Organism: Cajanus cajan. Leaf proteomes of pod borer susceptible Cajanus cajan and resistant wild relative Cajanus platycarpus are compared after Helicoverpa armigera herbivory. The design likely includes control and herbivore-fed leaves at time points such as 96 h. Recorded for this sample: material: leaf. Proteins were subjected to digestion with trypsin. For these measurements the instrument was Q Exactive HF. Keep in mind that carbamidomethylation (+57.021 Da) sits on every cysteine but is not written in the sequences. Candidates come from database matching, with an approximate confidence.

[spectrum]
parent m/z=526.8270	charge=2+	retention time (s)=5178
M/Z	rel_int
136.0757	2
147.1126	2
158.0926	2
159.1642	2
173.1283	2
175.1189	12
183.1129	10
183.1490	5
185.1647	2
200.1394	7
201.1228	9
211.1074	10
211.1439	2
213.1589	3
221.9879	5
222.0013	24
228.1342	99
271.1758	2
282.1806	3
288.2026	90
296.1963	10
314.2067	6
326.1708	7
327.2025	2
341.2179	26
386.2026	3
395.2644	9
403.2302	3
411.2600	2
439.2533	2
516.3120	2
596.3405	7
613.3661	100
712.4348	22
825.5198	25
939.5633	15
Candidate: INLVPIDLR - high
Modified residues: none
Molecular formula: C48H85N13O13
Theoretical neutral mass: 1051.6390 Da
Explained intensity: 84%
Cleavages seen: 8 of 8
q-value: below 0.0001
From protein: glutathione transferase (KK1_041113, A0A151R591)
Organism: Cajanus cajan
Order not fixed by the main ion series: none
Fragment ions: 175.1189 [y1], 288.2026 [y2], 403.2302 [y3], 516.3120 [y4], 613.3661 [y5], 712.4348 [y6], 825.5198 [y7], 939.5633 [y8], 228.1342 [b2], 341.2179 [b3], 158.0926 [y1-17], 271.1758 [y2-17], 386.2026 [y3-17], 596.3405 [y5-17], 211.1074 [b2-17], 200.1394 [a2], 183.1490 [int PI-28], 185.1647 [int LV-28], 211.1439 [int PI], 213.1589 [int LV], 326.1708 [int PID], 327.2025 [int NLV], 439.2533 [int PIDL]